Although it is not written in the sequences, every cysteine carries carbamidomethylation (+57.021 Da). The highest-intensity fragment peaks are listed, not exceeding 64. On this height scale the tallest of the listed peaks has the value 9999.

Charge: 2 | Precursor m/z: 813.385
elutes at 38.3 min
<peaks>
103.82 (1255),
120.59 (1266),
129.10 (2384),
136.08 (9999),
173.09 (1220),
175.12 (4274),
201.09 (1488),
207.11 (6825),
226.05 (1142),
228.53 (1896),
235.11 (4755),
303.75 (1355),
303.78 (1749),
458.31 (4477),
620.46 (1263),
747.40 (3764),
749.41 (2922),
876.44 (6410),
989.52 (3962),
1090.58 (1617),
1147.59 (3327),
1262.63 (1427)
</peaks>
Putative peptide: YAEDGTIESSDLAVR - very high, 99%
Elemental formula: C68H108N18O28 | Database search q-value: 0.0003 | Source protein: Oskyddad, isoform A (osy, Q86P18) | Neutral mass: 1624.755 Da
Interpreted peaks: imm Y at 136.08, int(AE-CO) at 173.09, y1 at 175.12, int(AE) at 201.09, a2 at 207.11, b2 at 235.11, y4 at 458.31, y7 at 747.40, y8 at 876.44, y9 at 989.52, y10 at 1090.58, y11 at 1147.59, y12 at 1262.63

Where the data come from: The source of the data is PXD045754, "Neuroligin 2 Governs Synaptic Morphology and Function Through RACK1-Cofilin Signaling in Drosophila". Biological source: Drosophila melanogaster. Sample details: extract: affinity pull-down. Digestion of the proteins employed trypsin. Setup: Q Exactive, HCD.